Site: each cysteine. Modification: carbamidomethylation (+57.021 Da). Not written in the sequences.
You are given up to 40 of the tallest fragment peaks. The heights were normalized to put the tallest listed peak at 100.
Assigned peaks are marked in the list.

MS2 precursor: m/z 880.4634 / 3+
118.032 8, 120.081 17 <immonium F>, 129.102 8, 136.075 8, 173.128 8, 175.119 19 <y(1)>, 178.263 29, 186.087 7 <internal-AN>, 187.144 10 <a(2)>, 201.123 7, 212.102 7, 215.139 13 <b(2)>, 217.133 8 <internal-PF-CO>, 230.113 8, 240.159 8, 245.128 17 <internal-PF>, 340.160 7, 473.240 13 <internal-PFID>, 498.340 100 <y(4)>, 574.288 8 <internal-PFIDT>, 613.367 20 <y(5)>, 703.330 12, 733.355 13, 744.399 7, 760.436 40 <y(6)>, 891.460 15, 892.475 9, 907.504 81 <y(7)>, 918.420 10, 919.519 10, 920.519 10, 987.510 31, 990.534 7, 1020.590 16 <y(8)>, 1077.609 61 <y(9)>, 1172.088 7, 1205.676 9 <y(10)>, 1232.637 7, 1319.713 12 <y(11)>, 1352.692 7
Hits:
* LTPFIDTSSTSVANQGLFFDPIIR (90%)
Modifications: none | Elemental formula: C121H187N29O37 | Bonds covered: 10 of 23 | From protein: E3 ubiquitin-protein ligase DMA1 (DMA1, P38823) | Protein positions: 158-181 | Species: Saccharomyces cerevisiae

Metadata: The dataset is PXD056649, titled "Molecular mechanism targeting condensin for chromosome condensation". Sample organism: Saccharomyces cerevisiae. Sample details: material: recombinant full-length Sgo1 with condensin holo-complex; treatment: BS3 crosslinking; extract: gel band, GluC then trypsin digest. Protein cleavage by trypsin. For these measurements the instrument was Orbitrap Fusion Lumos.